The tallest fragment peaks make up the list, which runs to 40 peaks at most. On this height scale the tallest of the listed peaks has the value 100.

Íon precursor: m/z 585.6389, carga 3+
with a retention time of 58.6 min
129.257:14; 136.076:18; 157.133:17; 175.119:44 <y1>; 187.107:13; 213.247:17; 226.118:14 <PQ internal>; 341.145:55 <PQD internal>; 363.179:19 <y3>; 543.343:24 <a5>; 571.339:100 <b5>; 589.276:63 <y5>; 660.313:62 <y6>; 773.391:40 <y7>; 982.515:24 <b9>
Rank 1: RMGLLPQDAIAPEGMR
Confidence in the match: fairly confident, 90%
Mods: none; Formula: C74H127N23O22S2; Precursor error: -1.1 ppm; Intensity explained: 85%; Neutral mass: 1753.895 Da; Residues the ladder does not order: R1-L5, P6-A9, P12-E13, G14-M15

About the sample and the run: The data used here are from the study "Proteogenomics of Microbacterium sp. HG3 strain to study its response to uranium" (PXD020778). The material is from Microbacterium sp. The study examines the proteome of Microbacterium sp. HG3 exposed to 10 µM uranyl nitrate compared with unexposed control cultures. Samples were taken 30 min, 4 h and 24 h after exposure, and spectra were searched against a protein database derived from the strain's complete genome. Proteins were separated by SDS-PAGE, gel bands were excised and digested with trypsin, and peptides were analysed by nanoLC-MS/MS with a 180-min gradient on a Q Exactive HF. Sample conditions: strain: HG3. Cleavage enzyme: trypsin. MS instrument: Q Exactive HF.